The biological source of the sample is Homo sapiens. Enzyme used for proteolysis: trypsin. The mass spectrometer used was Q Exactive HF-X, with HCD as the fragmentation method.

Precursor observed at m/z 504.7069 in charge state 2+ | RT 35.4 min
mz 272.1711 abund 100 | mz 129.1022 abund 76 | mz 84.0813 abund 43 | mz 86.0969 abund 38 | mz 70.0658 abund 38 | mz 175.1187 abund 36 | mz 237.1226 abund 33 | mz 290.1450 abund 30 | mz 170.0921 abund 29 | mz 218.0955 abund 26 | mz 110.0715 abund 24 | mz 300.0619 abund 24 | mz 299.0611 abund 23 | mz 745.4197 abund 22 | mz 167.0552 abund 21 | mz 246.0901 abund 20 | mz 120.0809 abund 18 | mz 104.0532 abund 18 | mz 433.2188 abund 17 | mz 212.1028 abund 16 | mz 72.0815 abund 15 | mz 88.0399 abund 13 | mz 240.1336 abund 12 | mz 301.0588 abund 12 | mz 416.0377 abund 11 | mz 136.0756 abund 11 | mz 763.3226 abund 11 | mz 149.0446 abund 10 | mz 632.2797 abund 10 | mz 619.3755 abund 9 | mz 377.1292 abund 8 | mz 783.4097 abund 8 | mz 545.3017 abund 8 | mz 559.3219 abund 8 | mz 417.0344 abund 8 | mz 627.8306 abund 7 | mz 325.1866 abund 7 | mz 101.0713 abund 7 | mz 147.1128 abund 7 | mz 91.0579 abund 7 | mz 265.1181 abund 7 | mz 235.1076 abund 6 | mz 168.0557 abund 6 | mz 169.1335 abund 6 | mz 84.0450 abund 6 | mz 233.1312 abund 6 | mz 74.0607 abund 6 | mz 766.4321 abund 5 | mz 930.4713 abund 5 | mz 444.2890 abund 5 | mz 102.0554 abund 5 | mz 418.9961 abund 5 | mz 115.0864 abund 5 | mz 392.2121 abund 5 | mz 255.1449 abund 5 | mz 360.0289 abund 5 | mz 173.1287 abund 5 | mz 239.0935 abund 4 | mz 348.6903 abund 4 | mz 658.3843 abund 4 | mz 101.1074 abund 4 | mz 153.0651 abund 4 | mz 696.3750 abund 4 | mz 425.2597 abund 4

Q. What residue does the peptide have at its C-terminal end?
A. R, that is, arginine.

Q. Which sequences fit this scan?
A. NMMAACDPR, probable, 95%

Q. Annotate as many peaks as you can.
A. {"y2": 272.1711, "immonium P": 70.0658, "y1": 175.1187, "a2": 218.0955, "b2": 246.0901, "immonium M": 104.0532, "immonium D": 88.0399, "y7": 763.3226, "y6": 632.2797, "b3": 377.1292, "y2-NH3": 255.1449}
Further peaks fit a co-eluting peptide: KEPNLFSHDAVVR, 3+, precursor 504.60. Ions: y4 444.2890, y5 559.3219, y6 696.3750, y7 783.4097, y8 930.4713